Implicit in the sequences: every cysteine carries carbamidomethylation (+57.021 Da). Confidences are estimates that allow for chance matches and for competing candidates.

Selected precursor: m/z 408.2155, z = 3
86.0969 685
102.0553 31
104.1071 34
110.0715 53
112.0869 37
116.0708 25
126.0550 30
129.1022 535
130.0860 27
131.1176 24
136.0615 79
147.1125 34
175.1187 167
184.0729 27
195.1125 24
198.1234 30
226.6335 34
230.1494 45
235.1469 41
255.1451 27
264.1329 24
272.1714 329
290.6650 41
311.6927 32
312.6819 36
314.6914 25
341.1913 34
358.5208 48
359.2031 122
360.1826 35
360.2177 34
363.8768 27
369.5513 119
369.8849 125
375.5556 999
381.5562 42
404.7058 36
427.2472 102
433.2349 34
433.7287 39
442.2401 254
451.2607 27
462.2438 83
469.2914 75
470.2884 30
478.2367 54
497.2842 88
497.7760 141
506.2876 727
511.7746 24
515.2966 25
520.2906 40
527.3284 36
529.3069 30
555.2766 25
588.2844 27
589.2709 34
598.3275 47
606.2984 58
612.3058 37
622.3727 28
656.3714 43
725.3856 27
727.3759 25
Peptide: LKREES[Phospho]KPR (very high, 99%)
Precursor error: +1.3 ppm
Intensity explained: 58%
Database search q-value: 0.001
Order not shown by the fragments: K2-E4, S6-K7
Labelled peaks: {"86.0969": "imm(L/I)", "102.0553": "imm(E)", "112.0869": "imm(R-NH3)", "175.1187": "y1", "235.1469": "y4-H3PO4^2", "255.1451": "y2-NH3", "272.1714": "y2", "375.5556": "p-H3PO4^3", "427.2472": "b7-H3PO4^2", "442.2401": "y7-H3PO4^2", "469.2914": "y4-H3PO4", "506.2876": "y8-H3PO4^2", "527.3284": "b4", "555.2766": "y8^2", "598.3275": "y5-H3PO4", "656.3714": "b5", "727.3759": "y6-H3PO4"}

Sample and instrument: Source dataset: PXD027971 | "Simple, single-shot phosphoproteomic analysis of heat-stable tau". The study covers Macaca mulatta and Rattus norvegicus. Experimental condition: material: dorsolateral prefrontal cortex; time: 28.6 years of age; age group: aged; extract: heat-stable fraction, TiO2 phosphopeptide enrichment. Protein digestion was performed with trypsin. Instrument for these spectra: Q Exactive.